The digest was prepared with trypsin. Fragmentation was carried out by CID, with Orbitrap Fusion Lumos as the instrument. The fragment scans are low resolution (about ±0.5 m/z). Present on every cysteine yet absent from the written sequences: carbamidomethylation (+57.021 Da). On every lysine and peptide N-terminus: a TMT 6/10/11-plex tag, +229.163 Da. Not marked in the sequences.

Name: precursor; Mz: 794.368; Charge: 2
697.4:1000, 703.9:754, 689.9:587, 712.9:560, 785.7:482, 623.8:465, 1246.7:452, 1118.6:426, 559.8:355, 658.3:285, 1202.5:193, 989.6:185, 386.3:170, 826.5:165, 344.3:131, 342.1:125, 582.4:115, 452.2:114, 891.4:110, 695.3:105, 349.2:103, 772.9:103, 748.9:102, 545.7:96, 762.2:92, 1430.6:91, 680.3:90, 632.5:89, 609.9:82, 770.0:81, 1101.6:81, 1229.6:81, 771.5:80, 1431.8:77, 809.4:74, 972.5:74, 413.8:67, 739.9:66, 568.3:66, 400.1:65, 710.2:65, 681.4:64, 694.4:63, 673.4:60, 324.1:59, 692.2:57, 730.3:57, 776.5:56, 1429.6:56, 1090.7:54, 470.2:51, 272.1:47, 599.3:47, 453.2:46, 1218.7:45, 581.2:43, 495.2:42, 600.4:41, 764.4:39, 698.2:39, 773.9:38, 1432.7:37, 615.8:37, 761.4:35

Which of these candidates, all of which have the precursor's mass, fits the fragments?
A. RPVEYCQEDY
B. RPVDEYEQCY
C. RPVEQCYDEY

B fits best. Matching b and y ions: 4 for A, 18 for B and 5 for C.

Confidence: 0.99
Interpreted peaks: y2-H2O = 324.1, y2 = 342.1, b1 = 386.3, b5++ = 413.8, y3-H2O = 452.2, y3 = 470.2, b7++ = 559.8, y4-H2O = 581.2, b3 = 582.4, y4 = 599.3, b8++ = 623.8, b4-NH3 = 680.3, b4 = 697.4, b9++ = 703.9, y5 = 762.2, parent-H2O++ = 785.7, b5-NH3 = 809.4, b5 = 826.5, y6 = 891.4, b6-NH3 = 972.5, b6 = 989.6, b7-NH3 = 1101.6, b7 = 1118.6, y9 = 1202.5, a8 = 1218.7, b8-NH3 = 1229.6, b8 = 1246.7